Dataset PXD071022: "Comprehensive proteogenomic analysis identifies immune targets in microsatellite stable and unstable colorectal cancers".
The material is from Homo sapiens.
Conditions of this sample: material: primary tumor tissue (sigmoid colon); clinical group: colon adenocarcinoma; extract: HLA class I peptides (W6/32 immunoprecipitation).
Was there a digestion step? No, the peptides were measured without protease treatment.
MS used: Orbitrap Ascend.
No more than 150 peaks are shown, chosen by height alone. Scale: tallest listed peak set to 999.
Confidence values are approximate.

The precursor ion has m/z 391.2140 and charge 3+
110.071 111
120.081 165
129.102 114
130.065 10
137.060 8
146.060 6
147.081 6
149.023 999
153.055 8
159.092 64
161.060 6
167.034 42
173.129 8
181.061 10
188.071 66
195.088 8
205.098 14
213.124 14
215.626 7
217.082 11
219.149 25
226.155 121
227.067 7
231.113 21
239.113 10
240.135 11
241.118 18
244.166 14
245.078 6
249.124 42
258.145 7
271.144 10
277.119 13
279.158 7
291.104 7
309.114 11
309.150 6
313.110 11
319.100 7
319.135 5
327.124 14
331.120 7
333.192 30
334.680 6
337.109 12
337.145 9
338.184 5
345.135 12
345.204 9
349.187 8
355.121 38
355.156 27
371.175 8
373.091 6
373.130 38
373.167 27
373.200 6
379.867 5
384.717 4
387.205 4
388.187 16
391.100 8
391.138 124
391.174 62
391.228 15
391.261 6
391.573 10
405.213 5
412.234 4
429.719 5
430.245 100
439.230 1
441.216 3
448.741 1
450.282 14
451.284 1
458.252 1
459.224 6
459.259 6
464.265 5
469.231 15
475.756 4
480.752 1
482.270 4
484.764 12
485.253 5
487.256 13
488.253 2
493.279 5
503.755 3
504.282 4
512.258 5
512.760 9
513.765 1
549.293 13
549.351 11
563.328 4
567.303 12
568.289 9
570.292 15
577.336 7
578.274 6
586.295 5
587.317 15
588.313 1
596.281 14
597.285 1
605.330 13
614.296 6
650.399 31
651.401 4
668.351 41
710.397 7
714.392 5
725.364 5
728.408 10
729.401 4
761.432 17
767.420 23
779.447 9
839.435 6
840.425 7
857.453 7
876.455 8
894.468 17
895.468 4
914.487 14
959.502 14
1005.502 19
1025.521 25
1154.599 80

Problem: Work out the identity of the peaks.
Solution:
y_1 +W 205.098
y_2 +K 333.192
y_3 +P 430.245
y_3^2+ 215.626
y_4 +H 567.303
y_5 +T 668.351
y_5^2+ 334.680
y_6 +V 767.420
y_7 +F 914.487
b_2 +KE 258.145
b_3 +F 405.213
b_4 +V 504.282
b_5 +T 605.330
b_7 +HP 839.435
y_3-H2O 412.234
y_4-H2O 549.293
y_7-H2O^2+ 448.741
y_8-H2O 1025.521
b_2-H2O 240.135
b_2-NH3 241.118
b_3-H2O 387.205
b_3-NH3 388.187
b_4-NH3 487.256
b_5-H2O 587.317
b_6-NH3 725.364
b_8-NH3^2+ 475.756
a_5 577.336
VTH internal 338.184
THPK internal 464.265
FVTH internal 485.253
immonium H 110.071
immonium F 120.081
immonium W 159.092

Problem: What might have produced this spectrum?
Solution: KEFVTHPKW, probability 0.99
Likely interfering peptide: FEDETVRKF, 3+, precursor 390.87. Ions: b_2 277.119, y_3 450.282, y_4 549.351, y_5 650.399, y_7 894.468, b_8 1005.502